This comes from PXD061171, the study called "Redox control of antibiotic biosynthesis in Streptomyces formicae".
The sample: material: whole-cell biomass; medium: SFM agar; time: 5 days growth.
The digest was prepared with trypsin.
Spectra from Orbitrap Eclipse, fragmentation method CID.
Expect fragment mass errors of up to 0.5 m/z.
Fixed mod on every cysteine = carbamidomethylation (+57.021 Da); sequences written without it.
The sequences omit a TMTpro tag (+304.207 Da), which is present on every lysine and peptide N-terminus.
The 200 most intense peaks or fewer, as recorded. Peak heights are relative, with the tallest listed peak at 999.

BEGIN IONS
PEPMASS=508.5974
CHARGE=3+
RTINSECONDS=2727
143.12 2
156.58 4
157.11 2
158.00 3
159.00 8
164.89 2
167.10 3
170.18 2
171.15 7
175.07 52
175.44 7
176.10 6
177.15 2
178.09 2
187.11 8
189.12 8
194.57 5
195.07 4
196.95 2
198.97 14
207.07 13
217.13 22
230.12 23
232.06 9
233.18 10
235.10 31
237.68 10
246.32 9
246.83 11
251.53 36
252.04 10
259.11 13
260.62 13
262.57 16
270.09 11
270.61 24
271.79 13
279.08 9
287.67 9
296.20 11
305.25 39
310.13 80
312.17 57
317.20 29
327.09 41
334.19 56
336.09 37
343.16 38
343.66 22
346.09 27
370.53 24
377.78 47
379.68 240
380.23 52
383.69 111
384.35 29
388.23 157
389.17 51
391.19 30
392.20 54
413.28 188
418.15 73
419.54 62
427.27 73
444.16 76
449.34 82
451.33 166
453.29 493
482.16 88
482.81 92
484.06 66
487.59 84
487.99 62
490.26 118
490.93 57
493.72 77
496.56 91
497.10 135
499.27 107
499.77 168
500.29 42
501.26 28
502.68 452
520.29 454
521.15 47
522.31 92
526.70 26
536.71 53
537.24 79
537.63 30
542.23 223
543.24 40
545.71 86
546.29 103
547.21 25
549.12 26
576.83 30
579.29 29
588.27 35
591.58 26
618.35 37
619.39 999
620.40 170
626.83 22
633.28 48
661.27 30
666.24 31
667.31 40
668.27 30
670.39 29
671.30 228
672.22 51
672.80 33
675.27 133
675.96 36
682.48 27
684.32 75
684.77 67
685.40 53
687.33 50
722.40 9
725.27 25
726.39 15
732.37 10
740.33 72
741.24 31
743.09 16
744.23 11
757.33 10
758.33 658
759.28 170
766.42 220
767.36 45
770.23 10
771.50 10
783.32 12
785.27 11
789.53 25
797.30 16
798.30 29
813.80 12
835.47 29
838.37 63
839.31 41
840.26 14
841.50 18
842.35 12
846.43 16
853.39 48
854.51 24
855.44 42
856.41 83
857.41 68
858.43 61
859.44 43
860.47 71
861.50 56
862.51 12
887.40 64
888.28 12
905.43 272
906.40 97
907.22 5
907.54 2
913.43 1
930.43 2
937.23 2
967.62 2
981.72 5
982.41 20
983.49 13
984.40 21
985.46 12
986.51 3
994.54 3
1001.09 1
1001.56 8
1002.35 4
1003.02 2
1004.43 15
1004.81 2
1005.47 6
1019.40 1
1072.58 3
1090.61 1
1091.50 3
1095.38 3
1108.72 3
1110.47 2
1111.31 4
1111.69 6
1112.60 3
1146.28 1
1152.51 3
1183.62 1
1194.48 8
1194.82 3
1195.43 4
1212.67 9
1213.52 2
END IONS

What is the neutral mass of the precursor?
Subtract 1.00728 from the m/z and multiply the result by 3: 1522.770 Da.

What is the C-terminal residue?
The residue is arginine (R).

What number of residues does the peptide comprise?
Its length is 10 residues.

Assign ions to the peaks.
175.07 is y1; 312.17 is y2; 379.68 is y6 2+; 383.69 is b4 2+; 392.20 is b1; 413.28 is y3; 453.29 is y7 2+; 482.81 is b6-H2O 2+; 520.29 is b2; 521.15 is b2 isotope; 542.23 is y4; 543.24 is y4 isotope; 619.39 is b3; 620.40 is b3 isotope; 671.30 is y5; 672.22 is y5 isotope; 675.27 is b9 2+; 758.33 is y6; 759.28 is y6 isotope; 766.42 is b4; 767.36 is b4 isotope; 835.47 is b5-H2O; 853.39 is b5; 854.51 is b5 isotope; 905.43 is y7; 906.40 is y7 isotope; 982.41 is b6; 983.49 is b6 isotope

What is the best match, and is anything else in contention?
SQVFSEETHR - confident

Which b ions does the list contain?
b1, b2, b3, b4, b5, b6 and b9.

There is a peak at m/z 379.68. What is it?
At m/z 379.68: y6 2+, corresponding to the last 6 residues (SEETHR), charge 2+.